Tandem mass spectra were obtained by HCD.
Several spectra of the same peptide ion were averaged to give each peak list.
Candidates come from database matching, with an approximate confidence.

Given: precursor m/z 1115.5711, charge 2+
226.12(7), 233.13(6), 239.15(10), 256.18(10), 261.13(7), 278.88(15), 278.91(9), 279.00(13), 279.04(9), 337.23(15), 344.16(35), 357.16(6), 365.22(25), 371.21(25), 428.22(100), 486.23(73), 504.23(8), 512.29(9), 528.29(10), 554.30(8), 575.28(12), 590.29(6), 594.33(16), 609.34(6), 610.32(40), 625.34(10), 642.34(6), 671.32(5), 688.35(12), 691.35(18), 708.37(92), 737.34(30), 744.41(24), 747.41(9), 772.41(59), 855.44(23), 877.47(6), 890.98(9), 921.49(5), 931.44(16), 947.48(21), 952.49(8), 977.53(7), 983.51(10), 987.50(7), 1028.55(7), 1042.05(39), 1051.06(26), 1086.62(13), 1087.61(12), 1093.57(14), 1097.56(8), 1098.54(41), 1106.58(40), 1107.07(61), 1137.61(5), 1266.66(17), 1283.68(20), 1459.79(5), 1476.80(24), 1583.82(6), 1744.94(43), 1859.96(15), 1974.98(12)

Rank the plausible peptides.
VRDDANTLRIEPLPYSLEE, probability 0.99

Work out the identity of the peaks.
486.23 [b4]; 1107.07 [parent-NH3^2]; 1744.94 [y15]; 1106.58 [parent-H2O^2]; 1042.05 [b18^2]; 737.34 [y6]; 371.21 [b3]; 1476.80 [b13-NH3]; 947.48 [y8]; 1283.68 [b11]; 1266.66 [b11-NH3]; 1859.96 [y16]; 1974.98 [y17]; 239.15 [b2-NH3]; 256.18 [b2]; 747.41 [b13^2]; 977.53 [b17^2]; 590.29 [int. PYSLE]; 877.47 [b15^2]; 642.34 [b11^2]; 1137.61 [b10-NH3]; 671.32 [b6]

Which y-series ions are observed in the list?
y6, y8, y15, y16 and y17.

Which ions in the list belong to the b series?
b2, b3, b4, b6, b11, b13, b15, b17 and b18.

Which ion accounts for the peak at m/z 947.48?
At m/z 947.48 the ion is y8, which denotes the last 8 residues (PLPYSLEE), charge 1+.